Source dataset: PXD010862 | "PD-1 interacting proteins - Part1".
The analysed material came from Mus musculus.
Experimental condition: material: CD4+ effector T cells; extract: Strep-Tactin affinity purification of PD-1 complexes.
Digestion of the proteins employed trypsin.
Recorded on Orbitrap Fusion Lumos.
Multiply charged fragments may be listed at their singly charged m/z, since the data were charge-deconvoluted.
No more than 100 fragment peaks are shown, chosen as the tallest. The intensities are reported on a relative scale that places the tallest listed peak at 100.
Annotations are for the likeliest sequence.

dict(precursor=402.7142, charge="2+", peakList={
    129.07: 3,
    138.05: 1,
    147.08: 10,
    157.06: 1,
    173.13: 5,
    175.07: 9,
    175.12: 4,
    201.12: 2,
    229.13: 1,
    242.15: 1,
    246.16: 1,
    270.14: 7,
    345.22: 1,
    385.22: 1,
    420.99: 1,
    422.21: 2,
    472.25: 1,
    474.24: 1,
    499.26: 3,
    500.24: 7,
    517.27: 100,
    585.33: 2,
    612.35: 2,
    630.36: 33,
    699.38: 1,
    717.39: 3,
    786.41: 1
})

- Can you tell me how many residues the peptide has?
  8 residues.

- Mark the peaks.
  175.12 -> y1, 246.16 -> y2, 345.22 -> y3, 517.27 -> y5, 630.36 -> y6, 717.39 -> y7, 175.07 -> b2, 229.13 -> y2-NH3, 385.22 -> y4-NH3, 500.24 -> y5-NH3, 699.38 -> y7-H2O, 157.06 -> b2-H2O, 270.14 -> b3-H2O, 147.08 -> a2, 173.13 -> internal-SI-CO, 201.12 -> internal-SI

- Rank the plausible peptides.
  SSIN(+0.98)GVAR
Match confidence: 95%